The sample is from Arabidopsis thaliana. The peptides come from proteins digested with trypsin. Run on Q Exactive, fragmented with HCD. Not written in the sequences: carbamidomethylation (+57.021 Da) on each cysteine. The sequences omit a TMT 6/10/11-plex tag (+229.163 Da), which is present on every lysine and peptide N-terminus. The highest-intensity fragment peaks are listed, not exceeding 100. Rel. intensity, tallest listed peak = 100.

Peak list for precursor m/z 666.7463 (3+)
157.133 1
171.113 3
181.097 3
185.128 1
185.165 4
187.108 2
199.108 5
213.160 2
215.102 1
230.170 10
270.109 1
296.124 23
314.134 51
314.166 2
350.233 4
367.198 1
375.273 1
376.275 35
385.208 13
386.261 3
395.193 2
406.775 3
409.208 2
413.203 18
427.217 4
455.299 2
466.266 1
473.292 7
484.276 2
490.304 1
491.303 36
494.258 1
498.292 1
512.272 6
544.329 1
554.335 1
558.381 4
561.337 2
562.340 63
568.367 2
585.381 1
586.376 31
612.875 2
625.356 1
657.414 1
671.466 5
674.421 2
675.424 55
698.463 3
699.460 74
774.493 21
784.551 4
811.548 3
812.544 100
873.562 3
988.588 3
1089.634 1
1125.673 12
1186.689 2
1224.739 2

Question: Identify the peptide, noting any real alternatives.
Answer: GVSLLLPTDVVIADK [confident, 99%]

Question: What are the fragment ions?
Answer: 376.275: y1, 491.303: y2, 562.340: y3, 675.424: y4, 774.493: y5, 873.562: y6, 988.588: y7, 1089.634: y8, 1186.689: y9, 386.261: b2, 473.292: b3, 586.376: b4, 699.460: b5, 812.544: b6, 1125.673: b9, 1224.739: b10, 544.329: y3-H2O, 657.414: y4-H2O, 568.367: b4-H2O, 558.381: a4, 671.466: a5, 784.551: a6, 157.133: int. IA-CO, 171.113: int. PT-CO, 181.097: int. PT-H2O, 185.128: int. IA, 185.165: int. VI-CO, 187.108: int. VS, 199.108: int. PT, 213.160: int. VI, 215.102: int. DV, 296.124: int. PTD-H2O, 314.134: int. PTD, 413.203: int. PTDV, 427.217: int. LPTD, 512.272: int. PTDVV, 625.356: int. PTDVVI, 230.170: whole tag